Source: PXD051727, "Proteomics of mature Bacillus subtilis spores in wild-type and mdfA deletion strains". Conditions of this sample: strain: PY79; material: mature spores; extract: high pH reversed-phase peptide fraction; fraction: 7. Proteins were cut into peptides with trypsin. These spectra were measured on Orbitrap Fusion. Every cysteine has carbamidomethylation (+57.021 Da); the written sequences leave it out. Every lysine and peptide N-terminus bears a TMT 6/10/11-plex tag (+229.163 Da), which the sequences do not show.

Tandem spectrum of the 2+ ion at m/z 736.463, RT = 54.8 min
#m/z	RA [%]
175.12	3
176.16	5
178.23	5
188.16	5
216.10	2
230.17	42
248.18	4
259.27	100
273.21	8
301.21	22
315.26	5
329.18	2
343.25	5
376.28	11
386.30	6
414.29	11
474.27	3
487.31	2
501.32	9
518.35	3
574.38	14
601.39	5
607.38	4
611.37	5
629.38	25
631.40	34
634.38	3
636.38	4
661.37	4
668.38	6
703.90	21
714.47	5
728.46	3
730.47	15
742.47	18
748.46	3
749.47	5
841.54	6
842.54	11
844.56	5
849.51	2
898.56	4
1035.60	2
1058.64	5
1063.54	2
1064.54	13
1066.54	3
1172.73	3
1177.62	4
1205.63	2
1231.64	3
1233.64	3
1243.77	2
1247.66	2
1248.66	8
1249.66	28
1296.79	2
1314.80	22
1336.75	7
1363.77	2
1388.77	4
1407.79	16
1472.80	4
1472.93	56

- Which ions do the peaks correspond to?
  intact tag: 230.17
y4: 631.40
b4: 629.38
b1: 301.21
b5: 742.47
y5: 730.47
y3: 574.38
b2: 414.29
y1: 376.28
b3: 501.32
a1: 273.21
b6: 841.54
a2: 386.30
a5: 714.47
a4: 601.39
b4-H2O: 611.37
y8: 1058.64
b7: 898.56
internal ISQ: 329.18

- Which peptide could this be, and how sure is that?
  AISQIVGPTK (near certain, 99%)

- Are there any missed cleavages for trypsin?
  No.